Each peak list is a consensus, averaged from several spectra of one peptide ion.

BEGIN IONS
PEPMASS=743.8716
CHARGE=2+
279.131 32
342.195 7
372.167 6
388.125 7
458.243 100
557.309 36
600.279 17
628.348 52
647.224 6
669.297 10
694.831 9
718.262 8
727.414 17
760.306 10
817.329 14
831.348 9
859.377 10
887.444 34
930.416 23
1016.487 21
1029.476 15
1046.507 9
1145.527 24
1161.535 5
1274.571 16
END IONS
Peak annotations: y3 at 458.24, y4 at 557.31, y5 at 628.35, y6 at 727.41, y7 at 887.44, y8 at 1016.49, y9 at 1145.53, y10 at 1274.57, b3 at 342.20, b5 at 600.28, b6 at 760.31, b7 at 859.38, b8 at 930.42, b9 at 1029.48, int(LEE) at 372.17, int(EEE) at 388.13
Peptide: VLEEEC[+57.0215]VAVPWR
Chance of being right: 99%
Modifications: carbamidomethylation on C6; Chemical formula: C66H103N17O20S; Theoretical neutral mass: 1485.7286 Da; Backbone bonds with an ion: 8 of 11; Order taken from the database: V1-L2, P10-R12

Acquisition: This one is from Zea mays. Dissociation method: CID.